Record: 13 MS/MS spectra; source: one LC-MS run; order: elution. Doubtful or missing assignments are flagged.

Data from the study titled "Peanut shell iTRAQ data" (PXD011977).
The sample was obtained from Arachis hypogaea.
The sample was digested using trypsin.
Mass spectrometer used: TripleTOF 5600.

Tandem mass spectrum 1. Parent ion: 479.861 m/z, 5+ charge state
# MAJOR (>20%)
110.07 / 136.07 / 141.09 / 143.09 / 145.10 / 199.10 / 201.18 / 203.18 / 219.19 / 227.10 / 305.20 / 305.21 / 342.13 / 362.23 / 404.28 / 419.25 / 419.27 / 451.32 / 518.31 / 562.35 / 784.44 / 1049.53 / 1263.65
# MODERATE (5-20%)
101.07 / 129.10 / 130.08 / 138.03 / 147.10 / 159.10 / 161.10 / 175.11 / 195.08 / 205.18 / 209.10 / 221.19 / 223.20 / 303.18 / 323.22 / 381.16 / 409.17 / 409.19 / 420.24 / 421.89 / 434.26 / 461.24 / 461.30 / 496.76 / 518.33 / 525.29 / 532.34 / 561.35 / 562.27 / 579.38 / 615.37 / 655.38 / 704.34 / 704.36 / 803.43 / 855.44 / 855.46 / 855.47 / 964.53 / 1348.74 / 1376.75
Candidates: {"(itraq8)-VNHEAHGVDIPEDVQK(itraq8)": "99%"}
Backbone bonds with an ion: 11 of 15
Fragment ions: 1263.65: b9; 342.13: internal PED; 451.32: y1; 404.28: b1; 562.35: y2-NH3; 784.44: b4; 1049.53: b7; 518.33: b2; 579.38: y2; 655.38: b3; 421.89: b9+++; 1348.74: a10; 496.76: b6++; 855.46: b5; 1376.75: b10

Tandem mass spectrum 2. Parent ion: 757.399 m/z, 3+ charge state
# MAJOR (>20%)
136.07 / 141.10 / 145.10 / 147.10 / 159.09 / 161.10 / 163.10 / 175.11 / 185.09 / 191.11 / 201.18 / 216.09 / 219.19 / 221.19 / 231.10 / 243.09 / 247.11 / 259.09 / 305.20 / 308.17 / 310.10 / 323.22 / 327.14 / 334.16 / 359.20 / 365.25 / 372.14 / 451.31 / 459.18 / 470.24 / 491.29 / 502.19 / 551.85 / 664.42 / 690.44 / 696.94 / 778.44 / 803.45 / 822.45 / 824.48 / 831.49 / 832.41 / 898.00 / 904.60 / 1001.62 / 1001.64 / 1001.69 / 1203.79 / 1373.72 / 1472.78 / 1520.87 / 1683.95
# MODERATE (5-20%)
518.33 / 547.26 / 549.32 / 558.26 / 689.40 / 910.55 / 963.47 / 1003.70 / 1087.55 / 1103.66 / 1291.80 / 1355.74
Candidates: {"(ac)-AEESQYETSTTPPSLK(itraq8)R": "90%"}
Backbone bonds with an ion: 8 of 16
Fragment ions: 1001.64: y6; 1683.95: y12; 904.60: y5; 1520.87: y11; 136.07: imm. Y; 243.09: b2; 459.18: b4; 372.14: b3; 898.00: y13-NH3++; 551.85: y7++

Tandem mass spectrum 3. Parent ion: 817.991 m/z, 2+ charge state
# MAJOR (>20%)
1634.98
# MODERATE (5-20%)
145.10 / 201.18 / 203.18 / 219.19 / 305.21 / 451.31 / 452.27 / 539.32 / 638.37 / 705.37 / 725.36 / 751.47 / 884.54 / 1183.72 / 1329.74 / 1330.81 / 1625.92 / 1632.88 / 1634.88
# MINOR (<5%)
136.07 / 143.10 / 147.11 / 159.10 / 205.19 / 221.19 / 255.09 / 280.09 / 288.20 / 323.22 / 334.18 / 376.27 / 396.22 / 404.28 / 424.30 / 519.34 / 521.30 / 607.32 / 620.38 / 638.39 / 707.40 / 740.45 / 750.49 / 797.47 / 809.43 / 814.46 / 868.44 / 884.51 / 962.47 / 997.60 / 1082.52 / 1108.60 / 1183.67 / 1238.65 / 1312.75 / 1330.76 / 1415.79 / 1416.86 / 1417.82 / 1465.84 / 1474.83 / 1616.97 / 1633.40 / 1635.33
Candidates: {"(itraq8)-FSVISGSTTK(itraq8)": "90%"}
Backbone bonds with an ion: 7 of 9
Fragment ions: 1634.98: parent; 452.27: b1; 451.31: y1; 751.47: b4; 539.32: b2; 797.47: y5; 997.60: y7; 884.51: y6; 620.38: b3-H2O; 521.30: b2-H2O; 740.45: y4; 638.39: b3; 1183.67: y9

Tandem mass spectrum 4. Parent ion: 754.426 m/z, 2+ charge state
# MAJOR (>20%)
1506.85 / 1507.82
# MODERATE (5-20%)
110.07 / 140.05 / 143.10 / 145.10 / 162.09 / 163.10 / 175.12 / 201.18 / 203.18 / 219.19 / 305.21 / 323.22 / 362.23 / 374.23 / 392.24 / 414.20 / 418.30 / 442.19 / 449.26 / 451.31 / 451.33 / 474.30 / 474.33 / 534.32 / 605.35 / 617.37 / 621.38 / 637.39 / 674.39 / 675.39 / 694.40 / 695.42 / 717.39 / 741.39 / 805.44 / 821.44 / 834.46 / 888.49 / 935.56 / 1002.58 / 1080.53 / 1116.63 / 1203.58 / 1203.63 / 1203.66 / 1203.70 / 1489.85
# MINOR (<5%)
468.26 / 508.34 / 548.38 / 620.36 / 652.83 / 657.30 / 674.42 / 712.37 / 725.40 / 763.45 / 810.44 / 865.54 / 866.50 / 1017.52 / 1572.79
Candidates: {"(itraq8)-SVEVDAESVIR": "90%"}
Backbone bonds with an ion: 6 of 10
Fragment ions: 175.12: y1; 834.46: b5; 474.30: y4; 674.39: y6; 392.24: b1; 888.49: y8; 1017.52: y9; 620.36: b3

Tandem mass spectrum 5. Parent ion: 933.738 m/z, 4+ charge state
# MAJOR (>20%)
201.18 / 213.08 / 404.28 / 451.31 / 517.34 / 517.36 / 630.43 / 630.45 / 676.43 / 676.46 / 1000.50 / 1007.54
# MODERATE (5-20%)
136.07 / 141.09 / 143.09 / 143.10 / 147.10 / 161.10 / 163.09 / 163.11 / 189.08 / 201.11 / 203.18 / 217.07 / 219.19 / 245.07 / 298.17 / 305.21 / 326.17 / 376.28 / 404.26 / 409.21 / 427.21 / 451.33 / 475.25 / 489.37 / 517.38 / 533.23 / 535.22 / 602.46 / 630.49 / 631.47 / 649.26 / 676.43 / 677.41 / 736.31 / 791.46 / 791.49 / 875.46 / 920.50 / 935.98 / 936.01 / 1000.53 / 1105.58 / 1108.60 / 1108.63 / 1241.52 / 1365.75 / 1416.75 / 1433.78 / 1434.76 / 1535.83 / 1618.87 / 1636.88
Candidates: {"(itraq8)-VLIPQGHDNSSTTTDEVEAPDITSEDPQK(itraq8)": "90%"}
Backbone bonds with an ion: 12 of 28
Fragment ions: 630.45: b3; 404.28: b1; 517.36: b2; 451.31: y1; 1000.50: b16++; 1007.54: y6; 1535.83: b12-H2O; 1108.60: y7; 935.98: b15++; 602.46: a3; 1434.76: b11-H2O; 1636.88: b13-H2O; 791.46: y4; 676.43: y3; 920.50: y5; 1365.75: b10; 489.37: a2; 376.28: a1

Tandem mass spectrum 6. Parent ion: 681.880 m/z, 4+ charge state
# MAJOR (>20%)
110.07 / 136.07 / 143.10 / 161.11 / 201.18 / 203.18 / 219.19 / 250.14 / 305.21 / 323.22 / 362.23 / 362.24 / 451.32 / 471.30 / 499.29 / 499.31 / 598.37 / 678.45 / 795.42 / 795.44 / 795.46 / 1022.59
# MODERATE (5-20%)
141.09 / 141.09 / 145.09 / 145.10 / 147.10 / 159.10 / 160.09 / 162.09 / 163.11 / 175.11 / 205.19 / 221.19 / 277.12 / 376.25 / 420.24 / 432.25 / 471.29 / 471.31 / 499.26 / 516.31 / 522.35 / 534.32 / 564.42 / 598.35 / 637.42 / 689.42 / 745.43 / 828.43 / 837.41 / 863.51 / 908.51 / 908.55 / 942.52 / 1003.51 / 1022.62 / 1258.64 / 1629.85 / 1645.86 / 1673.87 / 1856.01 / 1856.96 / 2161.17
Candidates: {"(itraq8)-GHVFEEMQRPGTPLYNIK(itraq8)": "90%"}
Backbone bonds with an ion: 8 of 17
Fragment ions: 451.32: y1; 362.23: b1; 499.29: b2; 471.30: a2; 678.45: y3; 598.37: b3; 828.43: b12-H2O++; 745.43: b4; 1003.51: b6; 837.41: b12++

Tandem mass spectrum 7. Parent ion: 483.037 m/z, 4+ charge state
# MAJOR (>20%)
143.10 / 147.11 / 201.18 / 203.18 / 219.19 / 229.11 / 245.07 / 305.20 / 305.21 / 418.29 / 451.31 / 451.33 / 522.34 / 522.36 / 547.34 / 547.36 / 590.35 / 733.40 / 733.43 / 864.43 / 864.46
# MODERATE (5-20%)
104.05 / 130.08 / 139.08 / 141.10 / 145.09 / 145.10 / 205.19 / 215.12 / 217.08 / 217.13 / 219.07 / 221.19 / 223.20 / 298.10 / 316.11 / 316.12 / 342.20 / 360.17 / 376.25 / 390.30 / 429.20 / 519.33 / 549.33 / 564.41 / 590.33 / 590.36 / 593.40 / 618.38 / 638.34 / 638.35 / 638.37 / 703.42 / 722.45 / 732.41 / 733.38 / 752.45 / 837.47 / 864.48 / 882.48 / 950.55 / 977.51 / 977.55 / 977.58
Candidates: {"(itraq8)-LGDLSQTQIFAK(itraq8)": "90%"}
Backbone bonds with an ion: 5 of 11
Fragment ions: 451.31: y1; 418.29: b1; 522.36: y2; 305.21: intact tag; 590.35: b3; 703.42: b4; 390.30: a1

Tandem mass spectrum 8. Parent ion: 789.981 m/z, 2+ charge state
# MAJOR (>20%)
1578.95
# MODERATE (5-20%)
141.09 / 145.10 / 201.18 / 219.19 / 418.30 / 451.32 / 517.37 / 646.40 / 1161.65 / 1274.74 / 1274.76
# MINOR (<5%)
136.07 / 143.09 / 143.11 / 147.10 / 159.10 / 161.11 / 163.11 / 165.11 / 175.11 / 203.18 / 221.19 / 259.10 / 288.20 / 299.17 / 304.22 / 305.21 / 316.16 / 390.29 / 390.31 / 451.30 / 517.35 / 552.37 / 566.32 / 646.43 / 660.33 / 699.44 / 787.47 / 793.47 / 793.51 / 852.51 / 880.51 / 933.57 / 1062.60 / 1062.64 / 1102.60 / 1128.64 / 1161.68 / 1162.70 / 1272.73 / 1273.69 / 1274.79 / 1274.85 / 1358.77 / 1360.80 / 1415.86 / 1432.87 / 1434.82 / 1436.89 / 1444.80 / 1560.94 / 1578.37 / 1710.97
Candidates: {"(itraq8)-LVEFTFSK(itraq8)": "99%"}
Backbone bonds with an ion: 5 of 7
Protein match: BED-type domain-containing protein (Ahy_A09g046659, A0A445BQK7)
Protein positions: 481-488
Fragment ions: 1578.95: parent; 418.30: b1; 646.40: b3; 517.37: b2; 451.32: y1; 1161.65: y7; 1062.60: y6; 793.47: b4; 305.21: intact tag; 390.31: a1; 1128.64: b7

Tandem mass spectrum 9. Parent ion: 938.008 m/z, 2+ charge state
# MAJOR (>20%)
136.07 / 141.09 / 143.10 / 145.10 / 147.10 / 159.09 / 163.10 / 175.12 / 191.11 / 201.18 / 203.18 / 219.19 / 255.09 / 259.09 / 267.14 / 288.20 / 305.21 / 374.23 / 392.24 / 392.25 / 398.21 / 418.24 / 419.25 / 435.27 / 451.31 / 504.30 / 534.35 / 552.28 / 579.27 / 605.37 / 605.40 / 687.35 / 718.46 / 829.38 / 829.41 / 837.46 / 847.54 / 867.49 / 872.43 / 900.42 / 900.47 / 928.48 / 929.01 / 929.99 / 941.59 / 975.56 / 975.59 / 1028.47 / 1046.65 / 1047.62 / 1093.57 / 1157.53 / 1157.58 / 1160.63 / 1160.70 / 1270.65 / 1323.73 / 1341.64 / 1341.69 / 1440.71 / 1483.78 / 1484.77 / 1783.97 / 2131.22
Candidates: {"(itraq8)-SC(cam)YNAQEIAVFLR": "99%"}
Backbone bonds with an ion: 12 of 12
Fragment ions: 175.12: y1; 718.46: y6; 605.37: y5; 1157.53: b7; 687.35: a3; 435.27: y3; 900.42: b5; 552.28: b2; 829.38: b4; 534.35: y4; 1160.63: y10; 392.25: b1; 975.56: y8; 1341.64: b9; 1323.73: y11; 1440.71: b10; 288.20: y2; 872.43: a5; 1028.47: b6; 418.24: y3-NH3

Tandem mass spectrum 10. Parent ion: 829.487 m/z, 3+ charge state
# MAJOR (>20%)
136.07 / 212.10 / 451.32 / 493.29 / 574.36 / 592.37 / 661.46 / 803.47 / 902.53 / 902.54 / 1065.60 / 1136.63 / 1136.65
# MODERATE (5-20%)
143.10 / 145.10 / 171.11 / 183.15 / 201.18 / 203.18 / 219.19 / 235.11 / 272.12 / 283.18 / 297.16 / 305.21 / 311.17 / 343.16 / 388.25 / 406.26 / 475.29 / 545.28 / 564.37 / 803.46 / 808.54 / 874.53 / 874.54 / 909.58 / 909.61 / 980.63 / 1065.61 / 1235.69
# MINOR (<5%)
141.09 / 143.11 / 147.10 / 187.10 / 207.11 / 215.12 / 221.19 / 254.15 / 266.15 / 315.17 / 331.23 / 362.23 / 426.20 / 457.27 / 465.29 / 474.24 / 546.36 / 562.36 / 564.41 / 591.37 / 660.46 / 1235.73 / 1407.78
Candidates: {"(itraq8)-TSVPNVYAVGDVATFPLK(itraq8)": "99%"}
Backbone bonds with an ion: 12 of 17
Protein match: monodehydroascorbate reductase (NADH) (Ahy_A02g005596, A0A445E7N6)
Protein positions: 286-303
Fragment ions: 592.37: b3; 661.46: y3; 451.32: y1; 902.53: b6; 574.36: b3-H2O; 1065.60: b7; 1136.63: b8; 493.29: b2; 808.54: y4; 564.37: a3; 311.17: internal VPN; 475.29: b2-H2O; 272.12: internal VGD; 909.58: y5; 406.26: b1; 343.16: internal AVGD; 1235.69: b9; 235.11: internal YA; 874.53: a6; 803.46: b5; 331.23: y3++; 474.24: internal PNVY; 465.29: a2

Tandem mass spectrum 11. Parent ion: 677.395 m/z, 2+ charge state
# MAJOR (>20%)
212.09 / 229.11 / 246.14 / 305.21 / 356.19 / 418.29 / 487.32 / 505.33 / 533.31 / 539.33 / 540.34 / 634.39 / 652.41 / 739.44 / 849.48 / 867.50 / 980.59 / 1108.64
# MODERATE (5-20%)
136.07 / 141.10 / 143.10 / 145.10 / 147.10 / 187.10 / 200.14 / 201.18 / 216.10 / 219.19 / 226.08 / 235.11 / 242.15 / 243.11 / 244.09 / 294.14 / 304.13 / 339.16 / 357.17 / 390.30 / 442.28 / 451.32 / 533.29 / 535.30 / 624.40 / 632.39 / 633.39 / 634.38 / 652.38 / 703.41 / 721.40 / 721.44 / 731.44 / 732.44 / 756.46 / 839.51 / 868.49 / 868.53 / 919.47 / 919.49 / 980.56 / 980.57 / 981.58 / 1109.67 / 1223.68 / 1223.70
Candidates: {"(itraq8)-ISFSQLQNI": "99%"}
Backbone bonds with an ion: 7 of 8
Fragment ions: 867.50: b5; 418.29: b1; 505.33: b2; 849.48: b5-H2O; 229.11: y2-NH3; 652.41: b3; 634.39: b3-H2O; 1108.64: b7; 246.14: y2; 487.32: b2-H2O; 739.44: b4; 356.19: y3-H2O; 357.17: y3-NH3; 980.57: b6; 390.30: a1; 243.11: internal QN; 624.40: a3; 721.40: b4-H2O

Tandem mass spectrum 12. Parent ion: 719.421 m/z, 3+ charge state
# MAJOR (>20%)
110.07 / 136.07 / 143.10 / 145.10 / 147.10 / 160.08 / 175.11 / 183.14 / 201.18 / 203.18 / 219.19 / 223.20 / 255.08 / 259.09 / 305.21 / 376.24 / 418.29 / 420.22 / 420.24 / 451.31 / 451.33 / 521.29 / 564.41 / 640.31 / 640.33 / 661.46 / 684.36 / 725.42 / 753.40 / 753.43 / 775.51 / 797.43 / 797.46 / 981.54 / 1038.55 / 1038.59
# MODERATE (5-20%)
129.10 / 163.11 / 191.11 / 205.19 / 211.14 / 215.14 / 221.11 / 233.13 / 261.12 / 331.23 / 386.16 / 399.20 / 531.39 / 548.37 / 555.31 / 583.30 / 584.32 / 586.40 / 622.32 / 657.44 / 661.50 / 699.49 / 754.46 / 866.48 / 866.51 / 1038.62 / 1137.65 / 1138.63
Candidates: {"(itraq8)-DYGLIDGVIMNPLK(itraq8)": "50%", "(itraq8)-DYGLLDGVIMNPLK(itraq8)": "50%"}
I/L variants: identical fragment masses.
Fragment ions, taking the likeliest candidate: 451.33: y1; 640.33: b3; 1038.55: b7; 661.46: y3; 420.24: b1; 753.40: b4; 981.54: b6; 725.42: a4; 564.41: y2; 136.07: imm. Y; 775.51: y4; 583.30: b2; 331.23: y3++; 555.31: a2; 622.32: b3-H2O; 866.48: b5

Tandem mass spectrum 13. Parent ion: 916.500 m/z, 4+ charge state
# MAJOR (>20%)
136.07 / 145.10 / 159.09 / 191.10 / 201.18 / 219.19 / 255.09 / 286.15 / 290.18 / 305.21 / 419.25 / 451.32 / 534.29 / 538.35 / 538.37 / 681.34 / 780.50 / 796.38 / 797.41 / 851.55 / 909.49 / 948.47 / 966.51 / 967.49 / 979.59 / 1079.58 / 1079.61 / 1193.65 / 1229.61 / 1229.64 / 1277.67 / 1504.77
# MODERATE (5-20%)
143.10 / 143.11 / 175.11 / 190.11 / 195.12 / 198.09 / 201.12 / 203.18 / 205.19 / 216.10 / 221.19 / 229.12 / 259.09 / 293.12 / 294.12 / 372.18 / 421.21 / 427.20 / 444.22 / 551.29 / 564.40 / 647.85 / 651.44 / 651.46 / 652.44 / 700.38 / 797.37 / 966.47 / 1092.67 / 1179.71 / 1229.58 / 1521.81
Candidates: {"(itraq8)-NDFDLGLNTLDYEVWLGDVSIGAAELSK(itraq8)": "90%"}
Backbone bonds with an ion: 12 of 27
Protein match: Water stress and hypersensitive response domain-containing protein (Ahy_B03g068344, A0A445A9D6)
Protein positions: 211-238
Fragment ions: 538.35: y2; 796.38: b4; 451.32: y1; 979.59: y7; 159.09: imm. W; 1504.77: b11-H2O; 534.29: b2; 681.34: b3; 305.21: intact tag; 1079.58: b7; 419.25: b1; 948.47: b6-H2O; 1179.71: y9; 1092.67: y8; 966.47: b6; 651.44: y3